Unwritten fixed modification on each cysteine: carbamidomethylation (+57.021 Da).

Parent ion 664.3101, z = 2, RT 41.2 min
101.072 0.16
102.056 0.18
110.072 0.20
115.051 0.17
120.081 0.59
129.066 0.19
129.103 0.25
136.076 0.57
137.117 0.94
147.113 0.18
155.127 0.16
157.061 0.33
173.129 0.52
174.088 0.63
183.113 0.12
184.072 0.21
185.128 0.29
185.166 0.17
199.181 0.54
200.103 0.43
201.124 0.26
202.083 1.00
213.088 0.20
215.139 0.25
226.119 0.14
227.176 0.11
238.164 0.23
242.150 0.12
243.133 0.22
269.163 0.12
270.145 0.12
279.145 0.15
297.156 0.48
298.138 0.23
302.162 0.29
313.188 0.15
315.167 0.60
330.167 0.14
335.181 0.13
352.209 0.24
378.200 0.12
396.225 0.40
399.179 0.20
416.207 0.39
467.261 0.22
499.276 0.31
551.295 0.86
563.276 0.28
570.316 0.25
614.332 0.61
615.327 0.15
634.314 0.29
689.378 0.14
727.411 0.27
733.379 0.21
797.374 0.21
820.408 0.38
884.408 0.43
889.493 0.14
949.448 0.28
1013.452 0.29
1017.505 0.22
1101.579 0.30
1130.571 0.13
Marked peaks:
| m/z | ion |
|---|---|
| 155.127 | y1 |
| 302.162 | y2 |
| 416.207 | y3 |
| 563.276 | y4 |
| 634.314 | y5 |
| 797.374 | y6 |
| 884.408 | y7 |
| 1013.452 | y8 |
| 202.083 | b2 |
| 315.167 | b3 |
| 137.117 | y1-H2O |
| 238.164 | y2-CH4SO |
| 352.209 | y3-CH4SO |
| 399.179 | y3-NH3 |
| 499.276 | y4-CH4SO |
| 570.316 | y5-CH4SO |
| 733.379 | y6-CH4SO |
| 820.408 | y7-CH4SO |
| 949.448 | y8-CH4SO |
| 184.072 | b2-H2O |
| 297.156 | b3-H2O |
| 298.138 | b3-NH3 |
| 174.088 | a2 |
| 330.167 | internal SLE |
| 102.056 | Imm-E |
| 120.081 | Imm-F |
| 136.076 | Imm-Y |
Ranked matches:
1) NSLESYAFNM[Oxidation]K[Label:13C(6)15N(2)], very high, 99%
Modified residues: oxidation on M10 and a heavy SILAC label on K11 | Chemical formula: C51[13C]6H86N12[15N]2O20S | Theoretical neutral mass: 1326.6006 Da | Explained intensity: 52% | Cleavages seen: 9 of 10 | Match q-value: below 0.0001 | Source protein: Heat shock cognate 71 kDa protein (HSPA8, P11142) | Precursor neutral mass: 1326.606 Da

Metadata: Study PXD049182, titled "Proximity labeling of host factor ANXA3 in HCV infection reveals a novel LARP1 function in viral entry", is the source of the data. Cleavage enzyme: trypsin. Peptides were fragmented with HCD and the spectra were recorded on Q Exactive.